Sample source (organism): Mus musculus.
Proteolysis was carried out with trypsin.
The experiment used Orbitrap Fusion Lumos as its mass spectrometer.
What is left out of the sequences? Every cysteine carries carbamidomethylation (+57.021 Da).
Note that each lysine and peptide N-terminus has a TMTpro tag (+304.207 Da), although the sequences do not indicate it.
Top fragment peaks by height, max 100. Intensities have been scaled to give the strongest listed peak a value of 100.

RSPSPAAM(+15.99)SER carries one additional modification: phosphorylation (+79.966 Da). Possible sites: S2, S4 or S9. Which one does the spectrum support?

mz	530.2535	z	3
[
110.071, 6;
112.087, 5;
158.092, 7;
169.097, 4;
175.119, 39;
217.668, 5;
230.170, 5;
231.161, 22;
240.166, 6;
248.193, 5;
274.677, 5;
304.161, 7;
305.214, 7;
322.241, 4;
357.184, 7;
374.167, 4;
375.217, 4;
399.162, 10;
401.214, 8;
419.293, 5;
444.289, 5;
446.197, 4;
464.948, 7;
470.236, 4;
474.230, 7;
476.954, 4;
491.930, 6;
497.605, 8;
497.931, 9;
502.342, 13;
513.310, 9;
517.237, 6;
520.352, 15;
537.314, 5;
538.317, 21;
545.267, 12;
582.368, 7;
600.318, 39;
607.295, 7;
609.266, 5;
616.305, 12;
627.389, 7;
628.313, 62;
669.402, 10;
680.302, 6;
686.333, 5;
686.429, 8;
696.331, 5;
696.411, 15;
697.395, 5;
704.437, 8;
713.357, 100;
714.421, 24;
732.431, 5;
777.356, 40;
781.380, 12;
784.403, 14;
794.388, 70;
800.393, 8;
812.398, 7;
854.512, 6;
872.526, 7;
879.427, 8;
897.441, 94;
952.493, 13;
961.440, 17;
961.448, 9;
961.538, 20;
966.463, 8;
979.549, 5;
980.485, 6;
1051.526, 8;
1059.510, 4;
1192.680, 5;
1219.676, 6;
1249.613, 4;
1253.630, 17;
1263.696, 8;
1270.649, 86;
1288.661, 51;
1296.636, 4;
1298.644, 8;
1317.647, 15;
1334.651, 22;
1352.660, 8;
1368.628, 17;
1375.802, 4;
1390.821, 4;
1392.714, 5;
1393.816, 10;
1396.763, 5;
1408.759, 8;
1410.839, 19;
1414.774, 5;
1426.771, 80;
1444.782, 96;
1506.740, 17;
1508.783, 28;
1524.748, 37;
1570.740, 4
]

The modification is assigned to S2: RS(+79.97)PSPAAM(+15.99)SER. There is a fit between b(2) at 628.313 and y(9) at 961.440 and S2, and none between b(2) at 628.313 and y(9) at 961.440 and S4. Agreement with b(2) at 628.313, y(7) at 777.356 and y(9) at 961.440 is found for S2 but not for S9.

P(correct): 98%
Ion assignments:
y(1) 175.119
y(2) 304.161
y(5) 609.266
y(6) 680.302
y(7) 777.356
y(9) 961.440
b(1)^2 231.161
b(2) 628.313
b(4) 812.398
b(6) 980.485
b(7) 1051.526
y(1)-NH3 158.092
y(3)-NH3 374.167
y(4)-CH4SO 474.230
y(5)-CH4SO 545.267
y(6)-CH4SO 616.305
y(7)-CH4SO 713.357
y(8)-CH4SO 800.393
y(9)-CH4SO 897.441
b(3)-H3PO4 627.389
b(4)-H3PO4 714.421
b(4)-H2O 794.388
a(2) 600.318
a(4) 784.403
a(6) 952.493
imm R-NH3 112.087
cleaved tag 305.214